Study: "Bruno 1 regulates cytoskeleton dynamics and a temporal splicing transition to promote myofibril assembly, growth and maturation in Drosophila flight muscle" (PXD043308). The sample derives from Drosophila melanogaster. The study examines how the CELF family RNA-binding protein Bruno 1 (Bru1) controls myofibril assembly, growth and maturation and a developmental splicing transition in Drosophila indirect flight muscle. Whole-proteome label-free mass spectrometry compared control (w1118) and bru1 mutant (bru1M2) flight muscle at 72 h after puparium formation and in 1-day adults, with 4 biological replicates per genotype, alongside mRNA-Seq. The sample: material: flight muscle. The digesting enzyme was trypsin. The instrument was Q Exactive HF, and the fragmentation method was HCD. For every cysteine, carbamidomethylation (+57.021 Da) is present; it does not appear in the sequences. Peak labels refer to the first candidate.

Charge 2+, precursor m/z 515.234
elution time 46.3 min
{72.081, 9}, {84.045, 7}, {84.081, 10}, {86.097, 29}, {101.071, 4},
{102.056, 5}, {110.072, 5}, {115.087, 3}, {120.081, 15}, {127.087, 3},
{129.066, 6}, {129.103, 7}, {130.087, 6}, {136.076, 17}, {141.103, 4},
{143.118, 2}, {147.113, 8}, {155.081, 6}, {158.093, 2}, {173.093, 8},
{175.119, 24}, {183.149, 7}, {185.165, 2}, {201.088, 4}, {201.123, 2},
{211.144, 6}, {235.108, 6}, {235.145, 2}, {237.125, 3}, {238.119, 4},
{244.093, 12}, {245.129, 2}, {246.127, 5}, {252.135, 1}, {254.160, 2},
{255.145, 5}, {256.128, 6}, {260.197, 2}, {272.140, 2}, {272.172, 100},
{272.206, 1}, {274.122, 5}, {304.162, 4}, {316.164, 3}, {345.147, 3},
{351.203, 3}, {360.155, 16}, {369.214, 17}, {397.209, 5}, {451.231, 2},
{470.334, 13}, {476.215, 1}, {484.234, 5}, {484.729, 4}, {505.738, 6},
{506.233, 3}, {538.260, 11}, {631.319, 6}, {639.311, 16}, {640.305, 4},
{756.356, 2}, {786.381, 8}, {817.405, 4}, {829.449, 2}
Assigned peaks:
* 175.119 = y_1 +R
* 304.162 = y_2 +E
* 451.231 = y_3 +F
* 538.260 = y_4 +S
* 639.311 = y_5 +T
* 786.381 = y_6 +F
* 129.066 = b_2 +AG
* 244.093 = b_3 +D
* 158.093 = y_1-NH3
* 101.071 = a_2
* 506.233 = prec-H2O++
* 84.045 = imm. E-H2O
* 102.056 = imm. E
* 120.081 = imm. F
Best hit: AGDFTSFER 99%
Modified residues: none | Calculated mass: 1028.4563 Da | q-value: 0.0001 | From protein: ER membrane protein complex subunit 1 (EMC1, Q9VHY6) | Position in protein: 399-407 | Neutral mass: 1028.453 Da